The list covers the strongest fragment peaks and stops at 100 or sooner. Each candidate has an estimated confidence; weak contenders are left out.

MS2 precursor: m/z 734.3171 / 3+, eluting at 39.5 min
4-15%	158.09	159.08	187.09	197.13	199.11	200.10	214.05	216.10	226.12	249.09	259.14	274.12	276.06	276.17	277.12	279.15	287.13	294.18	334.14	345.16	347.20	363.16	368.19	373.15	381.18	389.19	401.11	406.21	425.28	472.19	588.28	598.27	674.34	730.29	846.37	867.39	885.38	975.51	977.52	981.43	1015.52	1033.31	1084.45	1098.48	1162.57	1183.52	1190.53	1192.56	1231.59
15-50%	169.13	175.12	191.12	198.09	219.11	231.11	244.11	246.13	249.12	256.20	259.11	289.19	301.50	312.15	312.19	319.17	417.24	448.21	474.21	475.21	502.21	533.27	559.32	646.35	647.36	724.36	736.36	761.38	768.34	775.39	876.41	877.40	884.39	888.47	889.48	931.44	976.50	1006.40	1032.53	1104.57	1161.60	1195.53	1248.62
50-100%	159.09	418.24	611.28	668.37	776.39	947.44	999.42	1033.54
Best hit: DKAC(cam)IEEC(cam)PVDC(cam)IYEGSR 0.99
Elemental formula: C89H141N25O34S3
From protein: Ferredoxin (OGH68_23975, A0ABY6IB53)
Taxon: Streptomyces peucetius
Measured neutral mass: 2199.929 Da
Order not fixed by the main ion series: D1-I5, G16-S17
Fragment ions:
175.12: y1
319.17: y3
448.21: y4
611.28: y5
724.36: y6
884.39: y7
999.42: y8
1098.48: y9
1195.53: y10
598.27: y10++
588.28: b5
846.37: b7
1006.40: b8
158.09: y1-NH3
216.10: y4-NH3++
226.12: b2-H2O
730.29: b12-H2O++
312.15: internal PVD
345.16: internal AC(cam)I
472.19: internal C(cam)PVD
Looks chimeric with: FASGAGSIELDAATR (2+, m/z 733.37): b2 219.11, y2 276.17, y3 347.20, b4 363.16, y4 418.24, y5 533.27, y6 646.35, y7 775.39, y8 888.47, y9 975.51, y10 1032.53

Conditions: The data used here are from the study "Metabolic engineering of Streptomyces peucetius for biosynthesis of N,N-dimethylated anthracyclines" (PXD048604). The biological source of the sample is Streptomyces peucetius subsp. caesius. Protease: trypsin. Instrument: Q Exactive HF; fragmentation: HCD.